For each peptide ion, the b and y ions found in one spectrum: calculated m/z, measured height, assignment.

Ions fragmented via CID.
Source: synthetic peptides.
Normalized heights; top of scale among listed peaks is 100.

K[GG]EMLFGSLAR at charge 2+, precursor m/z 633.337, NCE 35
• 246.156; 5 <y2>
• 359.240; 9 <y3>
• 372.188; 25 <b2>
• 446.272; 10 <y4>
• 447.747; 3 <y8 2+>
• 503.294; 100 <y5>
• 546.281; 2 <b9 2+>
• 616.312; 62 <b4>
• 650.362; 73 <y6>
• 763.381; 80 <b5>
• 820.402; 5 <b6>
• 894.487; 86 <y8>
• 907.434; 5 <b7>
• 1020.518; 4 <b8>
• 1023.529; 9 <y9>
• 1091.555; 7 <b9>

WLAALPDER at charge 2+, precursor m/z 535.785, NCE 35
• 175.119; 1 <y1>
• 300.171; 31 <b2>
• 304.162; 12 <y2>
• 371.208; 17 <b3>
• 442.245; 15 <b4>
• 516.241; 41 <y4>
• 555.329; 25 <b5>
• 629.325; 27 <y5>
• 700.362; 30 <y6>
• 767.409; 7 <b7>
• 771.400; 100 <y7>
• 884.484; 3 <y8>

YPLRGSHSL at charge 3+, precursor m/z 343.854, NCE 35
• 132.102; 3 <y1>
• 219.134; 5 <y2>
• 261.123; 3 <b2>
• 265.658; 2 <b4 2+>
• 328.677; 8 <y6 2+>
• 337.685; 32 <b6 2+>
• 385.219; 24 <y7 2+>
• 406.214; 9 <b7 2+>
• 433.746; 100 <y8 2+>
• 449.730; 9 <b8 2+>

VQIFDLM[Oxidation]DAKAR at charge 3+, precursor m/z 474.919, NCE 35
• 228.134; 22 <b2>
• 341.218; 5 <b3>
• 410.721; 5 <y7 2+>
• 468.234; 8 <y8 2+>
• 541.769; 47 <y9 2+>
• 589.300; 1 <b10 2+>
• 598.311; 100 <y10 2+>
• 603.314; 4 <b5>
• 662.340; 11 <y11 2+>

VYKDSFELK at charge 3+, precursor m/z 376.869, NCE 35
• 147.113; 2 <y1>
• 253.634; 2 <b4 2+>
• 260.197; 13 <y2>
• 263.139; 5 <b2>
• 268.658; 2 <y4 2+>
• 312.174; 1 <y5 2+>
• 370.684; 28 <b6 2+>
• 389.239; 5 <y3>
• 433.735; 41 <y7 2+>
• 435.206; 7 <b7 2+>
• 506.261; 11 <b4>
• 515.266; 100 <y8 2+>
• 536.308; 2 <y4>
• 623.340; 2 <y5>
• 738.367; 5 <y6>

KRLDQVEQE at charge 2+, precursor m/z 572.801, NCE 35
• 276.119; 22 <y2>
• 285.203; 4 <b2>
• 405.162; 7 <y3>
• 435.246; 15 <b7 2+>
• 499.275; 93 <b8 2+>
• 504.230; 11 <y4>
• 508.754; 59 <y8 2+>
• 513.314; 100 <b4>
• 632.289; 33 <y5>
• 641.373; 22 <b5>
• 740.441; 63 <b6>
• 860.400; 15 <y7>
• 869.484; 93 <b7>
• 1016.501; 4 <y8>

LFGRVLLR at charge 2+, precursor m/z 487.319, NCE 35
• 175.119; 66 <y1>
• 237.645; 4 <b4 2+>
• 261.160; 11 <b2>
• 288.203; 15 <y2>
• 318.181; 2 <b3>
• 328.732; 6 <y5 2+>
• 343.721; 16 <b6 2+>
• 357.243; 17 <y6 2+>
• 400.263; 6 <b7 2+>
• 401.287; 19 <y3>
• 430.777; 11 <y7 2+>
• 474.282; 27 <b4>
• 500.355; 34 <y4>
• 573.351; 10 <b5>
• 656.457; 1 <y5>
• 686.435; 34 <b6>
• 713.478; 4 <y6>
• 799.519; 100 <b7>
• 860.547; 1 <y7>

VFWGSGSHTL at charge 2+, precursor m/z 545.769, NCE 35
• 233.150; 3 <y2>
• 247.144; 29 <b2>
• 301.151; 1 <y6 2+>
• 329.661; 2 <y7 2+>
• 370.208; 4 <y3>
• 422.701; 41 <y8 2+>
• 429.698; 12 <b8 2+>
• 433.223; 15 <b3>
• 457.241; 4 <y4>
• 480.222; 37 <b9 2+>
• 490.245; 11 <b4>
• 496.235; 8 <y9 2+>
• 514.262; 15 <y5>
• 577.277; 3 <b5>
• 601.294; 12 <y6>
• 658.315; 39 <y7>
• 844.395; 100 <y8>
• 858.389; 4 <b8>
• 959.437; 4 <b9>
• 991.463; 2 <y9>

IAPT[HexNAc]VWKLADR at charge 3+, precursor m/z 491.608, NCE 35
• 185.128; 12 <b2>
• 474.267; 1 <y4>
• 644.848; 100 <y9 2+>
• 680.367; 4 <y10 2+>

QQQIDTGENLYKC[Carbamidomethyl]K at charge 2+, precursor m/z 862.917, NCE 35
• 307.143; 20 <y2>
• 435.238; 20 <y3>
• 598.302; 20 <y4>
• 734.859; 20 <y12 2+>
• 789.865; 20 <b13 2+>
• 798.888; 20 <y13 2+>
• 825.429; 20 <y6>
• 1011.493; 30 <y8>
• 1112.541; 100 <y9>
• 1227.567; 60 <y10>
• 1340.651; 20 <y11>
• 1468.710; 20 <y12>

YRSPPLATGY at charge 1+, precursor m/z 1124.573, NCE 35
• 320.172; 4 <b2>
• 407.204; 16 <b3>
• 601.309; 2 <b5>
• 621.324; 7 <y6>
• 714.393; 5 <b6>
• 718.377; 92 <y7>
• 785.430; 5 <b7>
• 805.409; 11 <y8>
• 886.478; 4 <b8>
• 943.500; 22 <b9>
• 961.510; 100 <y9>